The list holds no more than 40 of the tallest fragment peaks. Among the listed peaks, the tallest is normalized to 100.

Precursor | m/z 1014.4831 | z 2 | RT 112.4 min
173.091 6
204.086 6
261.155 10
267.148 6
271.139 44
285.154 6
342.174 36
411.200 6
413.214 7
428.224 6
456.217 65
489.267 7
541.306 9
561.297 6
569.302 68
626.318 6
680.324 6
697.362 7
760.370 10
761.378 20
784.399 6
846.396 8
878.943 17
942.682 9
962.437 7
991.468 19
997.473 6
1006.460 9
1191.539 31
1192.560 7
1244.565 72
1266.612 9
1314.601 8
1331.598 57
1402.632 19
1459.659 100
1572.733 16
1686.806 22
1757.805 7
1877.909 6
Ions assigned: [(1459.659, "y15"), (1244.565, "y12"), (569.302, "b5"), (456.217, "b4"), (1331.598, "y13"), (271.139, "b2"), (342.174, "b3"), (1686.806, "y17"), (1402.632, "y14"), (1572.733, "y16"), (760.370, "y7"), (261.155, "y2"), (541.306, "a5"), (697.362, "b7"), (1757.805, "y18"), (962.437, "y9"), (413.214, "int. NANI"), (489.267, "y4"), (784.399, "b8"), (626.318, "b6"), (428.224, "a4"), (285.154, "int. NIG"), (680.324, "b7-NH3")]
Match: (+57.02)-VNANIGASPNASDAAEEVNK
How sure: likely, 70%
Measured neutral mass: 2026.952 Da

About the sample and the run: The sample: organism: Synechococcus; treatment: cyanophage infection. Protease for the digest: trypsin. The peptide ions were fragmented by HCD; the mass spectrometer was Q Exactive.